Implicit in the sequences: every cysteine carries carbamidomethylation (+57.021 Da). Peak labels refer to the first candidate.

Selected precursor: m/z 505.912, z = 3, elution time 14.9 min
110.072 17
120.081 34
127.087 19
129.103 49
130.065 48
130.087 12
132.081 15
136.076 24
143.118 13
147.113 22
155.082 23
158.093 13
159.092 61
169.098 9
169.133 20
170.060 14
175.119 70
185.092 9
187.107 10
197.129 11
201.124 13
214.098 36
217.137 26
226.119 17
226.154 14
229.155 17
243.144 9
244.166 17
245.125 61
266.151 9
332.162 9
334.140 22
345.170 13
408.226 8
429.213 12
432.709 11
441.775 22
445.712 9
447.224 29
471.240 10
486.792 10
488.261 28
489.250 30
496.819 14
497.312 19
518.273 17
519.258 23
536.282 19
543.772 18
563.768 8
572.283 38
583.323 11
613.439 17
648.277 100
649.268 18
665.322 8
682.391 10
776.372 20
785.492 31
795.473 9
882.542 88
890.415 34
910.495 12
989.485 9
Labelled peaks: 648.277 y5, 175.119 y1, 159.092 imm(W), 572.283 y10^2, 890.415 y7, 776.372 y6, 543.772 y9^2, 158.093 y1-NH3, 345.170 a2, 445.712 y7^2, 989.485 y8, 665.322 y11^2, 563.768 y10-NH3^2
First choice: WWGPVNKPCSER (99%)
PTMs: only the fixed ones
Intensity explained: 28%
Organism: Saccharomyces cerevisiae
Termini: one end was not made by the enzyme
Order not fixed by the main ion series: P8-E11

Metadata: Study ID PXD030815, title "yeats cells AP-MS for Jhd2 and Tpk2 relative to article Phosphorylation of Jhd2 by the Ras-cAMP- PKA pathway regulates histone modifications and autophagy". The biological material was derived from Saccharomyces cerevisiae. The protease here was trypsin. Tandem mass spectra were obtained on Q Exactive HF by means of HCD fragmentation.